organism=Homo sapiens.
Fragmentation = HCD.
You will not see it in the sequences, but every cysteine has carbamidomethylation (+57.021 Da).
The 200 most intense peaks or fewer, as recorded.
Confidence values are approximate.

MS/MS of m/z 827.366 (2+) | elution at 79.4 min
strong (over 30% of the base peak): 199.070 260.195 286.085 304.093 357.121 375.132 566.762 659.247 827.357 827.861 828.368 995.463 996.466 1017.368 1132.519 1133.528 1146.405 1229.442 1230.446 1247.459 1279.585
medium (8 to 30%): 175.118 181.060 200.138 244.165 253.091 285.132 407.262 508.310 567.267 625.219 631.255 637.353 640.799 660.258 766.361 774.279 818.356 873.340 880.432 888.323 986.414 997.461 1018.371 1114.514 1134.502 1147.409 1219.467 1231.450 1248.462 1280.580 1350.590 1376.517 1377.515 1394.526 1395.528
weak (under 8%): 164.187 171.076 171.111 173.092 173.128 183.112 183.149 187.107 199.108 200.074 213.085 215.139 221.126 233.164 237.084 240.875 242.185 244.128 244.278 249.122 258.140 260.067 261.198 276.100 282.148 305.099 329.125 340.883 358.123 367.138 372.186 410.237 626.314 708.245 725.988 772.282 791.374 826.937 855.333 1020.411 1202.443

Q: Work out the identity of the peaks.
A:
| m/z | ion |
|---|---|
| 260.195 | y2 +LK |
| 407.262 | y3 +F |
| 508.310 | y4 +T |
| 637.353 | y5 +E |
| 880.432 | y7 +NE |
| 995.463 | y8 +D |
| 1132.519 | y9 +H |
| 566.762 | y9++ |
| 1279.585 | y10 +F |
| 304.093 | b2 +(+42.01)-CT |
| 375.132 | b3 +A |
| 659.247 | b5 +FH |
| 774.279 | b6 +D |
| 888.323 | b7 +N |
| 1017.368 | b8 +E |
| 1146.405 | b9 +E |
| 1247.459 | b10 +T |
| 1394.526 | b11 +F |
| 242.185 | y2-H2O |
| 1114.514 | y9-H2O |
| 286.085 | b2-H2O |
| 357.121 | b3-H2O |
| 1229.442 | b10-H2O |
| 1376.517 | b11-H2O |
| 276.100 | a2 |
| 1219.467 | a10 |
| 818.356 | precursor-H2O++ |
| 827.357 | precursor++ |
| 173.092 | int(TA) |
| 221.126 | int(TF-CO) |
| 249.122 | int(TF) |
| 253.091 | int(HD) |
| 285.132 | int(FH) |
| 261.198 | y2 M+1 |
| 305.099 | b2 M+1 |
| 358.123 | b3-H2O M+1 |
| 567.267 | y9++ M+1 |
| 827.861 | precursor++ M+1 |
| 828.368 | precursor++ M+2 |
| 996.466 | y8 M+1 |
| 997.461 | y8 M+2 |
| 1018.371 | b8 M+1 |
| 1133.528 | y9 M+1 |
| 1147.409 | b9 M+1 |
| 1230.446 | b10-H2O M+1 |
| 1231.450 | b10-H2O M+2 |
| 1248.462 | b10 M+1 |
| 1280.580 | y10 M+1 |
| 1377.515 | b11-H2O M+1 |
| 1395.528 | b11 M+1 |

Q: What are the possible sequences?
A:
1. (+42.01)-CTAFHDNEETFLK (99%)

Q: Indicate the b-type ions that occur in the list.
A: b2, b3, b5, b6, b7, b8, b9, b10 and b11.